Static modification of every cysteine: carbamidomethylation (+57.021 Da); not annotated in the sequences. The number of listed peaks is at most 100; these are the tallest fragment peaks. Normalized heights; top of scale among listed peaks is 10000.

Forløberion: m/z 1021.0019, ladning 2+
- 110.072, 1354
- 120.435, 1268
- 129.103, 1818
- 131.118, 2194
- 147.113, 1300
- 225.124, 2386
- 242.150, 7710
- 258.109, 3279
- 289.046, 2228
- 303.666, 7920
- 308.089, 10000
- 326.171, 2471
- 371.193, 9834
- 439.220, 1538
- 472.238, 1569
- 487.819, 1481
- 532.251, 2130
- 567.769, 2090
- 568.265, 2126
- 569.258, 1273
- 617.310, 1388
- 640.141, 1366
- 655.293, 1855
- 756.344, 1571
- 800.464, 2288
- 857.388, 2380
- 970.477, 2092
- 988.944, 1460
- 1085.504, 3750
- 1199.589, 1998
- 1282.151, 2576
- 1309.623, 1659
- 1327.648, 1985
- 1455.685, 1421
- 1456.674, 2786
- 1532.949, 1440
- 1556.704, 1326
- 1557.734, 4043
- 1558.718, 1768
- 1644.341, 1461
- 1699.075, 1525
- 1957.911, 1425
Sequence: IQEITEQ[Deamidated]LDITTSEYEK
Estimated probability: 80%
Could also be: IQEITEQLDITTSEYEK selected as M+1 [5%]
A deamidated peptide is hard to tell from a heavier isotope of the unmodified one.
Protein: 60 kDa heat shock protein, mitochondrial (Hspd1, P63038); Organism: Mus musculus
Annotated peaks, taking the likeliest candidate: y1-H2O = 129.103, y1 = 147.113, b2-NH3 = 225.124, b2 = 242.150, int. QE = 258.109, b3 = 371.193, y3 = 439.220, y4 = 568.265, y5 = 655.293, y6 = 756.344, y7 = 857.388, y8 = 970.477, y9 = 1085.504, y11-H2O = 1309.623, y11 = 1327.648, y12 = 1456.674, y13 = 1557.734

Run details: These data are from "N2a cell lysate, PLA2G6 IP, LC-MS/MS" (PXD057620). Species of origin: Mus musculus. Digestion: trypsin. MS2 spectra: HCD, acquired on Q Exactive.